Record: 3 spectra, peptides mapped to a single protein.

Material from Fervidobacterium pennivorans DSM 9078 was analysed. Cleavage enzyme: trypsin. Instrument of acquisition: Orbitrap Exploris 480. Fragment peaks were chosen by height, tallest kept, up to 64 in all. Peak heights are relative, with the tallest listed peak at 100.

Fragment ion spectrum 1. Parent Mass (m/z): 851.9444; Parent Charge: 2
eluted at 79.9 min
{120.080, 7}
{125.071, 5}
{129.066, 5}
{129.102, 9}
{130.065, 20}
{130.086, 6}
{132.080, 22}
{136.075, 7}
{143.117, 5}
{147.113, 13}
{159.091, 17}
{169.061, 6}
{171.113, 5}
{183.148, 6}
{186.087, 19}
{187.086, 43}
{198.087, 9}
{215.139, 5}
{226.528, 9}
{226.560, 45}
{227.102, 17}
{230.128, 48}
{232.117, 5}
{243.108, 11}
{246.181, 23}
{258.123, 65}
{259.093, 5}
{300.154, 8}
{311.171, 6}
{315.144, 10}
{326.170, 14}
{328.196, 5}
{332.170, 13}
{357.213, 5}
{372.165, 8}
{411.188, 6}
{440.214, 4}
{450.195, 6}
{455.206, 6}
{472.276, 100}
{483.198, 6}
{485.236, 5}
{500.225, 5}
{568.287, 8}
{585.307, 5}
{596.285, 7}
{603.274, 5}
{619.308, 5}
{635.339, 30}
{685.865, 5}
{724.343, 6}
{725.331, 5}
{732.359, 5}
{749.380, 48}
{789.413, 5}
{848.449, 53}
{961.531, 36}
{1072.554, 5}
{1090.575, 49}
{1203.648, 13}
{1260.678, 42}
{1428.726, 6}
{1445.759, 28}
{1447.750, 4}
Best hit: AWGQGLEIVNYPEVK, almost certain, 99%
Identified fragments:
129.102: y1-H2O
130.086: y1-NH3
136.075: Imm-Y
143.117: internal GL-CO
147.113: y1
159.091: Imm-W
171.113: internal GL
186.087: internal GQ
227.102: internal PE
230.128: a2
243.108: internal GQG
246.181: y2
258.123: b2
300.154: internal GLE
315.144: b3
326.170: internal PEV
357.213: y3-H2O
372.165: internal WGQ
472.276: y4
483.198: b5-NH3
500.225: b5
596.285: b6-NH3
635.339: y5
685.865: y12-H2O++
724.343: b7-H2O
732.359: y6-NH3
749.380: y6
848.449: y7
961.531: y8
1090.575: y9
1260.678: y11
1428.726: y13-NH3
1445.759: y13

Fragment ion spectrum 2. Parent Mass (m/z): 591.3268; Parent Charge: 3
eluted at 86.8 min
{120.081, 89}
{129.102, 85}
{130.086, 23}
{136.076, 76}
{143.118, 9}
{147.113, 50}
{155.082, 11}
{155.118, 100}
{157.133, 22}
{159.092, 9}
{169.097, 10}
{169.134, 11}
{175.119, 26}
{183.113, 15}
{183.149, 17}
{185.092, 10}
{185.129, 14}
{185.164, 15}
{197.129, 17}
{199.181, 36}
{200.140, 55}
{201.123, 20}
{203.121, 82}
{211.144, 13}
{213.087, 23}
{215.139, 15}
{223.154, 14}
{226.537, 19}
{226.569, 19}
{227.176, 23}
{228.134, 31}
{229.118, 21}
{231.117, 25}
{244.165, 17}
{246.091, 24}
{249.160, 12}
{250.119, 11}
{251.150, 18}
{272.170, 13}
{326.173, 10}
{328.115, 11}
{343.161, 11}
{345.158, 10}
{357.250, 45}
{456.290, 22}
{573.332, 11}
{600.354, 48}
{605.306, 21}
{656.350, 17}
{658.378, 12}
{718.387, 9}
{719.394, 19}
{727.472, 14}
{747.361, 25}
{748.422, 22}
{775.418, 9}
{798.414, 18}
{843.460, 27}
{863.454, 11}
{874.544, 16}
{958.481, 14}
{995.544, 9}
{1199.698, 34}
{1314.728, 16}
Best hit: VMNIDPDLFEKIPIK, almost certain, 99%
Identified fragments:
120.081: Imm-F
129.102: y1-H2O
130.086: y1-NH3
147.113: y1
203.121: a2
231.117: b2
326.173: internal IDP
328.115: internal DPD
343.161: internal NID
345.158: b3
357.250: y3
600.354: y10++
727.472: y6
874.544: y7
1199.698: y10
1314.728: y11

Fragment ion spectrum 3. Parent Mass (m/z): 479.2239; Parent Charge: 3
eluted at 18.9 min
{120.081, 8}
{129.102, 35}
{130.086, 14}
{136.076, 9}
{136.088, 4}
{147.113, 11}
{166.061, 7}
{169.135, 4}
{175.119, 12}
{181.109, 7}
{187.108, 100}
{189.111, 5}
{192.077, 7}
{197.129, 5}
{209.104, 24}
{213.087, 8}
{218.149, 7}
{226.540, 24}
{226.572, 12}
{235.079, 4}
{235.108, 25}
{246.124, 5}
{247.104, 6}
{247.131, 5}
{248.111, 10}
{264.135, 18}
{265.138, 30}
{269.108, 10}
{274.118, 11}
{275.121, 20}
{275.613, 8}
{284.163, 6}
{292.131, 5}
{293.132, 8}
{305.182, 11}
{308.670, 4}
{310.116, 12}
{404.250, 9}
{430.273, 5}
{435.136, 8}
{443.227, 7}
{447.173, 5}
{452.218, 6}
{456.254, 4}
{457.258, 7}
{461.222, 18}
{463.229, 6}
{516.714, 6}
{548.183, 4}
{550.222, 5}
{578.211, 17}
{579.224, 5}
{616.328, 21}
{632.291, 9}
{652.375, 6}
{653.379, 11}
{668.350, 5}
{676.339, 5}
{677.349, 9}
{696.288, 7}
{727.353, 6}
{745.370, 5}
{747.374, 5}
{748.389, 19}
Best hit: MHGDHIEPDVSAK, almost certain, 99%
Identified fragments:
129.102: y1-H2O
130.086: y1-NH3
147.113: y1
218.149: y2
269.108: b2
305.182: y3
308.670: y6++
404.250: y4
516.714: b9++
550.222: a5
578.211: b5
616.328: y6
727.353: y7-H2O
745.370: y7

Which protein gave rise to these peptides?
DUF4438 domain-containing protein (Ferpe_0637, H9UB73).

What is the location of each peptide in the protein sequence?
MHGDHIEPDVSAK (67-79), AWGQGLEIVNYPEVK (143-157), VMNIDPDLFEKIPIK (158-172).

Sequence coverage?
They cover 15% of the protein, 43 of its 294 residues.